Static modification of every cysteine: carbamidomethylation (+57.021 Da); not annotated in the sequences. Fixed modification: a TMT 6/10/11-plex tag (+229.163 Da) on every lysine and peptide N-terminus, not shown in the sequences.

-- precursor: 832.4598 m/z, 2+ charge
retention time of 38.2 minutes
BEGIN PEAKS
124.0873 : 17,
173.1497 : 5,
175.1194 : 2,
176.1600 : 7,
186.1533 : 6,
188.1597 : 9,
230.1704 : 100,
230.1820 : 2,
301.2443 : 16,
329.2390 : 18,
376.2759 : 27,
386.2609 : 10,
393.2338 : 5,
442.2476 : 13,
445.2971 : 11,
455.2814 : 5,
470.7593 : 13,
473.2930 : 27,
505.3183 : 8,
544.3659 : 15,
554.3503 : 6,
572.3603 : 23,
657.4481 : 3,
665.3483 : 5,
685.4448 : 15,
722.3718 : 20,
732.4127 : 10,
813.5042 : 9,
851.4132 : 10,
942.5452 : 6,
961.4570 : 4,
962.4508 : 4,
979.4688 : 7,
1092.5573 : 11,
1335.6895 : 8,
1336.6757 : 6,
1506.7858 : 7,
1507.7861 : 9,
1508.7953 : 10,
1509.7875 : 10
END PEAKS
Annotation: whole tag at 230.17 | a1 at 301.24 | b1 at 329.24 | y1 at 376.28 | b2 at 386.26 | a3 at 445.30 | b3-H2O at 455.28 | b3 at 473.29 | y2 at 505.32 | a4 at 544.37 | b4-H2O at 554.35 | b4 at 572.36 | a5 at 657.45 | y3 at 665.35 | b5 at 685.44 | y4 at 722.37 | b6 at 813.50 | y5 at 851.41 | b7 at 942.55 | y6-H2O at 961.46 | y6-NH3 at 962.45 | y6 at 979.47 | y7 at 1092.56 | y10 at 1335.69
Candidates, best first:
1. VGSVLQEGCEK (prob. 0.99)
Molecular formula: C65[13C]8H124N16[15N]2O23S
Theoretical neutral mass: 1662.9017 Da
Error: +2.0 ppm
Intensity explained: 74%
Organism: Mus musculus
Observed mass: 1662.905 Da
Order not shown by the fragments: none

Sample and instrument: The sample comes from Mus musculus. Sample conditions: strain: C57BL/6 background; material: tibialis anterior muscle; health: mixed: healthy and Duchenne muscular dystrophy models; time: 16 weeks of age; multiplexed genotypes: wild type, mdx, mdx52 (3 mice each); fraction: IEF fraction 69. Proteolytic enzyme: trypsin. Peptides were fragmented with HCD and the spectra were recorded on Q Exactive.